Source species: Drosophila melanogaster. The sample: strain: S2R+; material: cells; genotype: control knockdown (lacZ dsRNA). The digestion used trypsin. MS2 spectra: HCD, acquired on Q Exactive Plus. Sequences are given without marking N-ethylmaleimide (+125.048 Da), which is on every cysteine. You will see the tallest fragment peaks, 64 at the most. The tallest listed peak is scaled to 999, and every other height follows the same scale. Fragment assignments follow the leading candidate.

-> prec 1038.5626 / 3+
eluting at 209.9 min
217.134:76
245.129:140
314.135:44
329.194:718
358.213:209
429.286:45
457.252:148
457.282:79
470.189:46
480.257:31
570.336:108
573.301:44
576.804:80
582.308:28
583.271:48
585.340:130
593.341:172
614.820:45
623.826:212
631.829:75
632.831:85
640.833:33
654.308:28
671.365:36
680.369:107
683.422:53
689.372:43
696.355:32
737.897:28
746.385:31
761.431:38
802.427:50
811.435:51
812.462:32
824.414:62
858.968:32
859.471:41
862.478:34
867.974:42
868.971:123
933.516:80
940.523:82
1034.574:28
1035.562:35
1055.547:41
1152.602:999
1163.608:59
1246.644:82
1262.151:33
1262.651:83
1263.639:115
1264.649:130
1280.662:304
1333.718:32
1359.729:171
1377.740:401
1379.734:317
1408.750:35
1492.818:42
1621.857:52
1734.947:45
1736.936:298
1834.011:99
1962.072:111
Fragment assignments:
mz,ion
1152.602,y(10)
329.194,y(3)
1377.740,b(13)
1379.734,y(12)
1280.662,y(11)
1736.936,y(15)
623.826,b(12)-H2O 2+
358.213,LPF internal
593.341,b(5)
1359.729,b(13)-H2O
457.252,y(4)
245.129,PF internal
585.340,PFLVQ internal
1264.649,b(12)
868.971,y(15) 2+
1263.639,y(11)-NH3
1962.072,b(18)
570.336,y(5)
680.369,b(13)-H2O 2+
1834.011,b(17)
632.831,b(12) 2+
1262.651,y(11)-H2O
1246.644,b(12)-H2O
940.523,y(8)
576.804,y(10) 2+
933.516,b(9)
457.282,PFLV internal
217.134,PF-CO internal
631.829,y(11)-H2O 2+
1163.608,b(11)
683.422,y(6)
1621.857,b(15)
811.435,b(15) 2+
802.427,b(15)-H2O 2+
583.271,PDQEI internal
470.189,PDQE internal
1734.947,b(16)
573.301,b(11)-H2O 2+
689.372,b(13) 2+
1492.818,y(13)
867.974,b(16) 2+
1055.547,y(9)
859.471,b(16)-NH3 2+
761.431,b(7)
862.478,b(8)
640.833,y(11) 2+
812.462,y(7)
858.968,b(16)-H2O 2+
696.355,PDQEIL internal
480.257,b(4)
582.308,b(11) 2+
737.897,b(14) 2+
1034.574,b(10)
Peptide matches:
1. TLQHLPATATETLPFLVQPDQEILQPGR	very strong, 99%
Modified residues: none; Precursor mass error: +3.3 ppm; Matched intensity: 94%; Cleavages seen: 21 of 27; From protein: Mediator of RNA polymerase II transcription subunit 14 (MED14, Q9W0P8); Location: 491-518; Taxon: Drosophila melanogaster; Residues whose order the peaks leave open: T1-H4, P6-A7, P26-R28